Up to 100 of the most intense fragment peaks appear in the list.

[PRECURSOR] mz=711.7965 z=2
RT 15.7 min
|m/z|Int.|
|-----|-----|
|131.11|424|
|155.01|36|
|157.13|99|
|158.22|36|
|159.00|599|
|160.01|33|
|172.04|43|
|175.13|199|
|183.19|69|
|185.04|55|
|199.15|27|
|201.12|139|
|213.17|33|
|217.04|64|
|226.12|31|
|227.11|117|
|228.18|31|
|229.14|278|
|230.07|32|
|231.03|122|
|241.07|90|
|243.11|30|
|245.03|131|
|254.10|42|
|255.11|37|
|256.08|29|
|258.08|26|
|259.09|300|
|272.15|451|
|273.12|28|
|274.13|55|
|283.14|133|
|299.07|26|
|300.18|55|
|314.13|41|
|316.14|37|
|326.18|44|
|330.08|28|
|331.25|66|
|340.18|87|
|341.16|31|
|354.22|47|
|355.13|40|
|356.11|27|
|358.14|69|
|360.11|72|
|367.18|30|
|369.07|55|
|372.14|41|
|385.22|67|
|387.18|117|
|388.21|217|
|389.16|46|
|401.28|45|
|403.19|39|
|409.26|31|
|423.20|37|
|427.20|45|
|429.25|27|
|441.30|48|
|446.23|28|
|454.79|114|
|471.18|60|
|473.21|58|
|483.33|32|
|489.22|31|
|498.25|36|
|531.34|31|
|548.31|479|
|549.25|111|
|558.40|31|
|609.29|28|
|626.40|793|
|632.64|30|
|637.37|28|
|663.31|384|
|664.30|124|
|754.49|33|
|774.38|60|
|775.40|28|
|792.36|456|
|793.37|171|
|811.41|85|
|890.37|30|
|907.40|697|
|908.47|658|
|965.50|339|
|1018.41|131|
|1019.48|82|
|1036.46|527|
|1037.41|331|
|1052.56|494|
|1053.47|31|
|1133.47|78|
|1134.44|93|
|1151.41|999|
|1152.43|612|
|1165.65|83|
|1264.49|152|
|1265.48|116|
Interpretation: SALDEDEDC[Carbamidomethyl]GGVR 0.99
Modified residues: carbamidomethylation on C9 | Molecular formula: C54H87N17O26S | Calculated monoisotopic mass: 1421.5729 Da | Mass error: +3.9 ppm | Share of listed intensity explained: 57% | Bonds covered: 11 of 12 | Neutral mass: 1421.578 Da
Annotation:
mz,ion
131.11,a2
157.13,y1-H2O
159.00,b2
175.13,y1
254.10,b3-H2O
272.15,b3
274.13,y2
331.25,y3
387.18,b4
388.21,y4
389.16,y4 isotope
498.25,b5-H2O
548.31,y5
549.25,y5 isotope
663.31,y6
664.30,y6 isotope
774.38,y7-H2O
792.36,y7
793.37,y7 isotope
890.37,y8-NH3
907.40,y8
1018.41,y9-H2O
1019.48,y9-H2O isotope
1036.46,y9
1037.41,y9 isotope
1133.47,y10-H2O
1134.44,y10-NH3
1151.41,y10
1152.43,y10 isotope
1264.49,y11
1265.48,y11 isotope

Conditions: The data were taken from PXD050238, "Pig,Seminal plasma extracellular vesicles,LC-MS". Source species: Sus scrofa domesticus. Experimental condition: strain: Yorkshire; material: seminal plasma extracellular vesicles; extract: ultracentrifugation-isolated vesicles, urea lysis, FASP trypsin digest. Digest: trypsin. Instrument: Orbitrap Fusion; fragmentation: HCD. Fragment tolerance: 0.5 m/z.